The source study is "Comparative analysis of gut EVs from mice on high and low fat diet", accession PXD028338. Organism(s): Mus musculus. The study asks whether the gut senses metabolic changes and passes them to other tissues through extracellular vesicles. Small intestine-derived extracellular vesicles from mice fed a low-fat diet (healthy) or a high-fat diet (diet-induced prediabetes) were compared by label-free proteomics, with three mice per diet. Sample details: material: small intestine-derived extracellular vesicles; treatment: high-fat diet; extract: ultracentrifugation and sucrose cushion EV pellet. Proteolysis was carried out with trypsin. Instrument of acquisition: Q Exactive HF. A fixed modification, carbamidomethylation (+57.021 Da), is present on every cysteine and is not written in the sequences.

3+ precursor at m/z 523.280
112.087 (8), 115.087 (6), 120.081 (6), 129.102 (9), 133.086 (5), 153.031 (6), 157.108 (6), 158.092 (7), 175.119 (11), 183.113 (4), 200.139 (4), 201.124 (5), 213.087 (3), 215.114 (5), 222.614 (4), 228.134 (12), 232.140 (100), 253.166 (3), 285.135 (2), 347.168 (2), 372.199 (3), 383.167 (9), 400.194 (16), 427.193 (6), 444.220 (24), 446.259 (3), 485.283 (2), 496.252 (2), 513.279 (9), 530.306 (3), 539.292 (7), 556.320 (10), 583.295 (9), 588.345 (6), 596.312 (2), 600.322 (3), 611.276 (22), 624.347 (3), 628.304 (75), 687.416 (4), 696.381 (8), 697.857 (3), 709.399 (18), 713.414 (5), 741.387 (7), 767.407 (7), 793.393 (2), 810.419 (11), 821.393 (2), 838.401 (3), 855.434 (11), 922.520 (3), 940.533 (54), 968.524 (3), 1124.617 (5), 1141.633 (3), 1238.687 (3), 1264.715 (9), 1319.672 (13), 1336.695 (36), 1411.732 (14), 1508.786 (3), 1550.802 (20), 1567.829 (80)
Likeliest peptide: RGGELDINLRPDGR
How sure: 0.99
Other contenders: none in contention
Modifications: none
Formula: C64H110N24O22
Calculated mass: 1566.8227 Da
Matched intensity: 79%
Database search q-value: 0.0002
Protein: Phenazine biosynthesis-like domain-containing protein 2 (Pbld2, Q9CXN7)
Location: 258-271
Organism: Mus musculus
Labelled peaks: 112.087 (imm(R-NH3)) | 157.108 (y1-H2O) | 158.092 (y1-NH3) | 175.119 (y1) | 200.139 (internal IN-CO) | 213.087 (internal PD) | 215.114 (y2-NH3) | 222.614 (y4++) | 228.134 (internal IN) | 232.140 (y2) | 347.168 (y3) | 372.199 (a4) | 383.167 (b4-NH3) | 400.194 (b4) | 427.193 (y4-NH3) | 444.220 (y4) | 485.283 (a5) | 496.252 (b5-NH3) | 513.279 (b5) | 583.295 (y5-NH3) | 600.322 (y5) | 611.276 (b6-NH3) | 628.304 (b6) | 696.381 (y6-NH3) | 697.857 (y13-NH3++) | 741.387 (b7) | 810.419 (y7-NH3) | 838.401 (b8-NH3) | 855.434 (b8) | 922.520 (y8-H2O) | 940.533 (y8) | 968.524 (b9) | 1124.617 (b10) | 1319.672 (b12-NH3) | 1336.695 (b12) | 1411.732 (y13) | 1567.829 (precursor)